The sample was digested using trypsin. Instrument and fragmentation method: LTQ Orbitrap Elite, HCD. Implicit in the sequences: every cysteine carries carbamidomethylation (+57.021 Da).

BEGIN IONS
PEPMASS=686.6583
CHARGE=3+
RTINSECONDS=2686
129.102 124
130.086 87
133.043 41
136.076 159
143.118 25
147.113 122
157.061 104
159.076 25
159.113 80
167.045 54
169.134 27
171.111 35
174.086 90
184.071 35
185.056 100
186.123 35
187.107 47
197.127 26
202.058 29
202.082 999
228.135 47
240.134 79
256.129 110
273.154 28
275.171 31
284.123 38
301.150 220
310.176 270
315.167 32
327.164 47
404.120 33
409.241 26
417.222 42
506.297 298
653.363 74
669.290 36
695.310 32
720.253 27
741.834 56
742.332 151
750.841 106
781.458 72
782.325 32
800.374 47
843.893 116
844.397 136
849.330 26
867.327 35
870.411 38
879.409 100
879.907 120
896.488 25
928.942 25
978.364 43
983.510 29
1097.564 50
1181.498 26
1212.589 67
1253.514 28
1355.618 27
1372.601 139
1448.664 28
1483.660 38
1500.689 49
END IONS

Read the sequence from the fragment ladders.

A precursor at m/z 686.6583 with charge 3+ means a neutral mass of 2056.953 Da.

y series (read from the C-terminus; start 19.018, water plus a proton):
y1 147.113: +128.095 = K
y2 310.176: +163.063 = Y
y3 409.241: +99.065 = V
y4 506.297: +97.056 = P
y5 653.363: +147.066 = F
y6 781.458: +128.095 = K
y7 896.488: +115.030 = D
y8 983.510: +87.022 = S
y9 1097.564: +114.054 = N
y10 1212.589: +115.025 = D
y11 1372.601: +160.012 = C(+57.02)
MH+ - last y ion: 685.36 = residues left unassigned

The b series is read from the N-terminus and starts from a proton (1.007):
b2 202.082: +201.075 = maybe N + S; order not shown
b3 301.150: +99.068 = V

b 301.150 plus y 1372.601 differs from the neutral mass plus two protons by 385.22 = residues left unassigned

These steps get as far as [201.075 Da]V[385.22 Da]CDNSDKFPVYK, leaving the gaps open.

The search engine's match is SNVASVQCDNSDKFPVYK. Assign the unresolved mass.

Gap 201.075 -> SN (201.075)
Gap 385.22 -> ASVQ (385.196)
Total: 2056.952 Da calculated, 2056.953 Da from the precursor.

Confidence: firm
Marked peaks:
202.082 → b(2)
506.297 → y(4)
310.176 → y(2)
301.150 → b(3)
136.076 → Y immonium
742.332 → y(12)-NH3^2
1372.601 → y(11)
844.397 → y(14)^2 M+1
129.102 → y(1)-H2O
147.113 → y(1)
879.907 → y(15)^2 M+1
843.893 → y(14)^2
750.841 → y(12)^2
185.056 → b(2)-NH3
879.409 → y(15)^2
174.086 → a(2)
130.086 → y(1)-NH3
159.113 → internal-SV-CO
653.363 → y(5)
781.458 → y(6)
1212.589 → y(10)
741.834 → y(12)-H2O^2
1097.564 → y(9)
1500.689 → y(12)
228.135 → internal-VQ
187.107 → internal-SV
800.374 → y(13)^2
133.043 → C(cam) immonium
1483.660 → y(12)-NH3
870.411 → y(15)-H2O^2
284.123 → b(3)-NH3
184.071 → b(2)-H2O
171.111 → internal-VA
315.167 → internal-SVQ
983.510 → y(8)
273.154 → a(3)
169.134 → internal-PV-CO
197.127 → internal-PV
409.241 → y(3)
159.076 → internal-AS
928.942 → y(16)^2
896.488 → y(7)
143.118 → internal-VA-CO